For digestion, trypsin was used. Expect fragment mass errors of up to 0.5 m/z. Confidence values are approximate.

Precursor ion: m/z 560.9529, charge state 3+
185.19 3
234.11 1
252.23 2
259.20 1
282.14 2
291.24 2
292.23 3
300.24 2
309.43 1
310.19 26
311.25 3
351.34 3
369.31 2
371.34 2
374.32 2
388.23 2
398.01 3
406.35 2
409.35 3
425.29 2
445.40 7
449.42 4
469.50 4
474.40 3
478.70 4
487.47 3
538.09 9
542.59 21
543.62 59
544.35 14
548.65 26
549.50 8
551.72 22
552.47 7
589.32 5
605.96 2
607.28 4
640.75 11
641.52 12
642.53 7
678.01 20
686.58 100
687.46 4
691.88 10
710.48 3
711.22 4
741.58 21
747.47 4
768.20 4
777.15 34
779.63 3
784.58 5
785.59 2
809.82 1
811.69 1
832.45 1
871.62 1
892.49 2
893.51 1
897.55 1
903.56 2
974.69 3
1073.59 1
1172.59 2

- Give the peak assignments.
  y2-H2O	292.23
y2	310.19
y3	425.29
y8 2+	449.42
b5	469.50
b14 2+	686.58
y13 2+	691.88
y14 2+	741.58
y15 2+	777.15
b8	784.58
b8 iso1	785.59

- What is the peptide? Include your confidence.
  KAVVAAEDSGKAEDYK - very high

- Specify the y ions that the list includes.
  y2, y3, y8, y13, y14 and y15.

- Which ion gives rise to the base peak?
  The annotation at m/z 686.58 is b14 2+, which stands for the first 14 residues (KAVVAAEDSGKAED), charge 2+.